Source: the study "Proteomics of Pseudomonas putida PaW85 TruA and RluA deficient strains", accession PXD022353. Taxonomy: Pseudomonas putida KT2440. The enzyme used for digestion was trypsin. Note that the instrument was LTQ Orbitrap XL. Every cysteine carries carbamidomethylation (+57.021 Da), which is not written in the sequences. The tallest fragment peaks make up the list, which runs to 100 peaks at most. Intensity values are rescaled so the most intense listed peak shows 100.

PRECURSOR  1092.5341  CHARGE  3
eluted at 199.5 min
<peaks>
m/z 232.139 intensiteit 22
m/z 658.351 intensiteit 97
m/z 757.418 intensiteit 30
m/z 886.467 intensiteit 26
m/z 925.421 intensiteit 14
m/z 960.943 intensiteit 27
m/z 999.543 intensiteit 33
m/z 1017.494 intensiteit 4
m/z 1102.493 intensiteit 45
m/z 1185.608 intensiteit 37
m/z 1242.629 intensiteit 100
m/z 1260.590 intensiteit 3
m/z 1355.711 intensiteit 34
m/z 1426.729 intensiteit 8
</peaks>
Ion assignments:
y12	1242.629
y6	658.351
b9	1102.493
y11	1185.608
y13	1355.711
y9	999.543
y7	757.418
b17^2	960.943
y8	886.467
y2	232.139
b16^2	925.421
Candidate sequences:
* DGKHLYCEVPISYTDAALGGELEVPTLDGR | 0.90
Formula: C143H223N37O49S
Monoisotopic mass: 3274.5816 Da
Mass error: -0.3 ppm
Share of listed intensity explained: 97%
Bonds covered: 10 of 29
Protein match: Chaperone protein DnaJ (dnaJ, Q88DU3)
Organism: Pseudomonas putida
Order not fixed by the main ion series: D1-V9, P10-A16, G20-E21, P25-D28, G29-R30